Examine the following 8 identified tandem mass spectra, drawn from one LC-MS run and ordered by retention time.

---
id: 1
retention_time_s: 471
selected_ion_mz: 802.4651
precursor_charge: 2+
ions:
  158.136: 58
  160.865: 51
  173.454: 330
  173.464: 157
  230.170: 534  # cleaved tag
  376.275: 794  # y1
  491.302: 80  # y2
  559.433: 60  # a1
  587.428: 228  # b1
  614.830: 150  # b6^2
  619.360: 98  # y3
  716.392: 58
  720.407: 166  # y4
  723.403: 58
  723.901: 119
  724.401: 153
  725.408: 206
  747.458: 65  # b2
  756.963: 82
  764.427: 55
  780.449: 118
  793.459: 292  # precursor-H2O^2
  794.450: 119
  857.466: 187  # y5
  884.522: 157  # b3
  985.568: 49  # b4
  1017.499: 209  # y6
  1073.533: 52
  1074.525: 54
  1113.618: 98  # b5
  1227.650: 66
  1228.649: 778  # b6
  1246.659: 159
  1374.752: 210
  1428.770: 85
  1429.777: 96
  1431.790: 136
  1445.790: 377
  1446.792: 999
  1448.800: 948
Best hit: [+229.1629]-K[+229.1629]C[+57.0215]HTQDK[+229.1629], 99%

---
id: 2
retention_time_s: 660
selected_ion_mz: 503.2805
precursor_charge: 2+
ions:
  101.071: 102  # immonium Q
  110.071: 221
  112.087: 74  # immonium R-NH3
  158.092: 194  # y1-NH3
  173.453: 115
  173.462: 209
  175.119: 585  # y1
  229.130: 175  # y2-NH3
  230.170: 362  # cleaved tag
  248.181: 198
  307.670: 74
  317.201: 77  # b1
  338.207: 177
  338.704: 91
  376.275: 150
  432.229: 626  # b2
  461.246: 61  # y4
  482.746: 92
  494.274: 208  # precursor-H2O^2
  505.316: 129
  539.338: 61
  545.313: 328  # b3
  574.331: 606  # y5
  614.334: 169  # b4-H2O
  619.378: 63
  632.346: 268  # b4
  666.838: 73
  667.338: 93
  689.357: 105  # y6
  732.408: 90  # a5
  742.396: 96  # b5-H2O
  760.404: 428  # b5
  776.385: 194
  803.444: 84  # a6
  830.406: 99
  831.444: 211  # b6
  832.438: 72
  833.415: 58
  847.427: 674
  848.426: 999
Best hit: [+229.1629]-SDLSQAR, 99%

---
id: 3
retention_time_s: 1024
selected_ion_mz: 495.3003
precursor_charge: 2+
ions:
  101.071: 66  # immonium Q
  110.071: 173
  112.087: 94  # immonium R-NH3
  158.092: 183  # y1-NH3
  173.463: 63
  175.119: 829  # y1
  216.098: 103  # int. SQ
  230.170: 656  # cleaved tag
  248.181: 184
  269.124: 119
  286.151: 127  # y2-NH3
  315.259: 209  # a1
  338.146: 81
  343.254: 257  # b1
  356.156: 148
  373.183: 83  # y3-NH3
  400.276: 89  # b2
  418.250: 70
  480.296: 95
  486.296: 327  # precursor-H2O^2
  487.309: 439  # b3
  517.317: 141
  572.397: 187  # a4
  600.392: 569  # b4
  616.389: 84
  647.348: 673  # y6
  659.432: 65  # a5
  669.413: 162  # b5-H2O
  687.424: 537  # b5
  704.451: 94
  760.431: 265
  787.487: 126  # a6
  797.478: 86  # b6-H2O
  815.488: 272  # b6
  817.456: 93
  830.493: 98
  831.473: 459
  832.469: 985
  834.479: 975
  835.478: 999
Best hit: [+229.1629]-IGSLSQR, 99%

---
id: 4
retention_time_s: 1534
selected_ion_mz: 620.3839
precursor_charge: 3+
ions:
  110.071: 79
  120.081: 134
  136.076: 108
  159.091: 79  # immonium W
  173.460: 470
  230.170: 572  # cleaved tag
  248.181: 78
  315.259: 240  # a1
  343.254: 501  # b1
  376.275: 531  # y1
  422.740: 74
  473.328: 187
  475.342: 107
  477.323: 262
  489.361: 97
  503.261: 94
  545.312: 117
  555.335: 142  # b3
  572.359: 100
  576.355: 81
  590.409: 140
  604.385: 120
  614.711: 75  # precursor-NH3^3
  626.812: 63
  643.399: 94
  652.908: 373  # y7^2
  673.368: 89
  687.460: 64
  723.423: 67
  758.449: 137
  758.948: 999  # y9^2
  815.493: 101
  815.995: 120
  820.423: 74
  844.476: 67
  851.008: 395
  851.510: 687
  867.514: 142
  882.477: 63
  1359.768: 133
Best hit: [+229.1629]-LPDGTWNLK[+229.1629]K[+229.1629], 90%

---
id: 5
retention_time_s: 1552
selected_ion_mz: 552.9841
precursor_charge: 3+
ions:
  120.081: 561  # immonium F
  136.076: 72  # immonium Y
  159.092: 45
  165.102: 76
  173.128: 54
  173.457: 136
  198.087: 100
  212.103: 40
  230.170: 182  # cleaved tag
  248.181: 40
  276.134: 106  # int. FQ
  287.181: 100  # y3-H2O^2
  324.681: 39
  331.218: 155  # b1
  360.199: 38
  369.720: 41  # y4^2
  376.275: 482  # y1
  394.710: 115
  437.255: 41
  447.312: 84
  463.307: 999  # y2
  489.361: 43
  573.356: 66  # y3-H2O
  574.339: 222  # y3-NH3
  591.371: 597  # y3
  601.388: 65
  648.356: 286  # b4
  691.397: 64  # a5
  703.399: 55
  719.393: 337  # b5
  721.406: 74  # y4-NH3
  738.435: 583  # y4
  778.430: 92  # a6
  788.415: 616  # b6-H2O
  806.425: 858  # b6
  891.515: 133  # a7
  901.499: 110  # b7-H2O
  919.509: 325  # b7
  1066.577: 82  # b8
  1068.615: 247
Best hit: [+229.1629]-TPYGASIFQSK[+229.1629], 99%

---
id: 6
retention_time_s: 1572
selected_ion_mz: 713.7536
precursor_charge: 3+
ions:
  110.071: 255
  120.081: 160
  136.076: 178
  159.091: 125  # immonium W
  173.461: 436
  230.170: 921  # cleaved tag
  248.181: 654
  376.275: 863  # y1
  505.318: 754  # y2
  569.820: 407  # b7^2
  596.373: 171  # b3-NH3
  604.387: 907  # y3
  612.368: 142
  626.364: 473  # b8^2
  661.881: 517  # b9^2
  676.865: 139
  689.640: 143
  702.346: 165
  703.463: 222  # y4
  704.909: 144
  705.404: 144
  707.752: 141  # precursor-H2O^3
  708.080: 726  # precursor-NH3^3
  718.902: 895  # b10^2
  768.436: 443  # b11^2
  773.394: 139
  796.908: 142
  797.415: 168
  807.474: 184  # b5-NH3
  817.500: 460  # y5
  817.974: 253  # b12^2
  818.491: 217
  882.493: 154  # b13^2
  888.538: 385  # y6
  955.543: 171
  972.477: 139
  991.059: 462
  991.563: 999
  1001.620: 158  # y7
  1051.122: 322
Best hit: [+229.1629]-NLRPNWQLANVVEK[+229.1629], 99%

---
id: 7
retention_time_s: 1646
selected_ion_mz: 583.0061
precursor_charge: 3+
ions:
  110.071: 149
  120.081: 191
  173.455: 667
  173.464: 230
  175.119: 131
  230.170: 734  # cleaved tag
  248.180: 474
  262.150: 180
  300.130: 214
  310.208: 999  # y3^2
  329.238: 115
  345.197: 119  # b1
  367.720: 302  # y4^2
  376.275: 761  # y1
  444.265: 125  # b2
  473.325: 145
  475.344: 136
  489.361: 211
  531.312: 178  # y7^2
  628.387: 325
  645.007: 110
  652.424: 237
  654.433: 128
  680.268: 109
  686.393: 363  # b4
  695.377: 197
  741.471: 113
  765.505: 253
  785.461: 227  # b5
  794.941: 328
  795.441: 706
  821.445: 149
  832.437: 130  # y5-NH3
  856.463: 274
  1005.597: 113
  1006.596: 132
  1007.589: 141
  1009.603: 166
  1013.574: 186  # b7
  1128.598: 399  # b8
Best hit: [+229.1629]-DVLEVLDDSRK[+229.1629], 99%

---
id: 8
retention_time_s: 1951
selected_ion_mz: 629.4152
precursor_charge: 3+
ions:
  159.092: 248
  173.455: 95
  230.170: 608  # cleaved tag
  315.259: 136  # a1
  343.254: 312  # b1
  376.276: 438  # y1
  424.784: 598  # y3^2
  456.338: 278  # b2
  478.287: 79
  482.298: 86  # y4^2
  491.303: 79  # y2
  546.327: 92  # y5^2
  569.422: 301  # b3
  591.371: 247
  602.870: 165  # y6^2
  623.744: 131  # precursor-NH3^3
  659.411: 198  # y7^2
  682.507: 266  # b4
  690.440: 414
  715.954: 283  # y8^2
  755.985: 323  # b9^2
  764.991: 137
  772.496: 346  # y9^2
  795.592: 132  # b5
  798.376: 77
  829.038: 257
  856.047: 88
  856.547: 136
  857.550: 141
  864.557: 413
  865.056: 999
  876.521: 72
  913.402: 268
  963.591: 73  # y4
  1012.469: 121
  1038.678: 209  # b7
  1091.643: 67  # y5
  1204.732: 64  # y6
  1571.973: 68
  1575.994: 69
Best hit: [+229.1629]-LLLLLQDK[+229.1629]DK[+229.1629], 99%

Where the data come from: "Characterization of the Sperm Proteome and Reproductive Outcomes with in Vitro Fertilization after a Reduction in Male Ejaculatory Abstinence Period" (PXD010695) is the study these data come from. The sample originates from Homo sapiens. Conditions of this sample: material: sperm from semen; clinical group: normal. Digestion was done with trypsin. The mass spectrometer used was Orbitrap Fusion, with HCD as the fragmentation method.